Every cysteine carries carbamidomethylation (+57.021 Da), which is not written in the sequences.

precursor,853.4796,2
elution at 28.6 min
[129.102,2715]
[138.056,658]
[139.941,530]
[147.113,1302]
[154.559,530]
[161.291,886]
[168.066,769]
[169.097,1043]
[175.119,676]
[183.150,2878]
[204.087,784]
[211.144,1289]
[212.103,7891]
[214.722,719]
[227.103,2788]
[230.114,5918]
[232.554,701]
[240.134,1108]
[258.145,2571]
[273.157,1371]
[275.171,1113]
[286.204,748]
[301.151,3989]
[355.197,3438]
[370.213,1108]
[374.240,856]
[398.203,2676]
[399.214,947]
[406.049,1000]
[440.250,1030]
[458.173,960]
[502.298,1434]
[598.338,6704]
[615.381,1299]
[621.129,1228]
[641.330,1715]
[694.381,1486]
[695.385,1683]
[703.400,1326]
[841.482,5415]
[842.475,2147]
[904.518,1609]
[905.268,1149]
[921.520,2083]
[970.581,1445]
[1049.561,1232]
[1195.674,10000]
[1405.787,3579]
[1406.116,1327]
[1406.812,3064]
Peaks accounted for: 1195.674 y10+; 212.103 b3-H2O+; 598.338 y10++; 230.114 b3+; 841.482 y7+; 301.151 b4+; 1405.787 y12+; 355.197 int PEK; 183.150 int PI-CO; 227.103 int PE; 129.102 y1-H2O+; 398.203 b5+; 258.145 y2-NH3+; 694.381 int PEKPEI; 502.298 y4+; 273.157 a4+; 703.400 y12++; 147.113 y1+; 615.381 y5+; 211.144 int PI; 275.171 y2+; 240.134 int AAP; 169.097 int AP; 374.240 y3+
Interpretation: ASAAPIPEKPEIQVQK (99%)
Chemical formula: C76H128N20O24 | Calculated mass: 1704.9410 Da | Intensity explained: 71% | Backbone bonds with an ion: 10 of 15 | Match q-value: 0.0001 | Observed mass: 1704.945 Da | Stretches of unproven order: A1-A3, P7-K9, P10-E11

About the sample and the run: Proteins were cut into peptides with trypsin. Fragmentation by HCD.